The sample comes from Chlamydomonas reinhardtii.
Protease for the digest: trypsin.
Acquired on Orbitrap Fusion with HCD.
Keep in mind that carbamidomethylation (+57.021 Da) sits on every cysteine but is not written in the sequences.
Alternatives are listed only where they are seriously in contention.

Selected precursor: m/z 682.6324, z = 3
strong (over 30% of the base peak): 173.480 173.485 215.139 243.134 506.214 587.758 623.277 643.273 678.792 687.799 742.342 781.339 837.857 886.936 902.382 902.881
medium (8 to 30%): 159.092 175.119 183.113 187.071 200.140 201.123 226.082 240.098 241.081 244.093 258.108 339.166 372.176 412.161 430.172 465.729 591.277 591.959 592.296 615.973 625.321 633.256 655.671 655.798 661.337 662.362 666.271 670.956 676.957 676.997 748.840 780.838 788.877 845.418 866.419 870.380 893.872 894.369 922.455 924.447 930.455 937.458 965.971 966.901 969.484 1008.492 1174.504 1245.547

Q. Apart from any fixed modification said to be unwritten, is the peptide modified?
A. Yes. Modification entry: oxidation on M10.

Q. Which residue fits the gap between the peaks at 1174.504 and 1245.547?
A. With a residue mass of 71.037, alanine (A) matches the gap of 71.043.

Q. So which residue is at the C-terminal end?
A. The residue is arginine (R).

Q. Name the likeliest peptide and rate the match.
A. LEENWEAGEM[Oxidation]VVHGCGGR
Est. probability: 99%

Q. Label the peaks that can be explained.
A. 159.092 -> imm. W; 175.119 -> y1; 187.071 -> internal GE; 215.139 -> a2; 226.082 -> internal EN-H2O; 240.098 -> internal EAG-H2O; 243.134 -> b2; 244.093 -> internal EN; 258.108 -> internal EAG; 372.176 -> b3; 412.161 -> internal ENW-H2O; 430.172 -> internal ENW; 506.214 -> y5; 587.758 -> y11++; 591.277 -> y12-CH4SO++; 623.277 -> y12++; 643.273 -> y6; 655.798 -> y13-CH4SO++; 676.957 -> precursor-NH3+++; 678.792 -> y13-H2O++; 687.799 -> y13++; 742.342 -> y7; 748.840 -> y14-CH4SO++; 780.838 -> y14++; 837.857 -> y15++; 870.380 -> y16-CH4SO++; 893.872 -> y16-NH3++; 894.369 -> y16-NH3++ isotope; 902.382 -> y16++; 902.881 -> y16++ isotope; 924.447 -> y9-CH4SO; 966.901 -> y17++; 1174.504 -> y11; 1245.547 -> y12

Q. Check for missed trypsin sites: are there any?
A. No.

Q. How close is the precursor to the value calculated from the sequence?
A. Against the calculated m/z of 682.6316, the error is +1.1 ppm.